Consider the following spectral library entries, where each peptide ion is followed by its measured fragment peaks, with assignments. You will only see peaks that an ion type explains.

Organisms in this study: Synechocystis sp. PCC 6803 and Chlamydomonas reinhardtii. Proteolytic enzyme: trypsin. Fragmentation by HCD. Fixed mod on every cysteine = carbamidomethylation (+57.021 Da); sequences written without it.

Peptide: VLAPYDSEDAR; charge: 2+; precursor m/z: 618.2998
• 141.102 → 87 [int. AP-CO]
• 169.097 → 66 [int. AP]
• 175.118 → 61 [y1]
• 185.164 → 612 [a2]
• 213.160 → 735 [b2]
• 233.128 → 196 [int. PY-CO]
• 246.156 → 426 [y2]
• 261.123 → 76 [int. PY]
• 361.183 → 72 [y3]
• 376.149 → 52 [int. PYD]
• 476.703 → 533 [y8++]
• 512.221 → 135 [y9++]
• 577.255 → 275 [y5]
• 692.282 → 410 [y6]
• 855.344 → 540 [y7]
• 952.398 → 999 [y8]
• 1023.435 → 414 [y9]
• 1136.516 → 64 [y10]
Posterior probability: 99%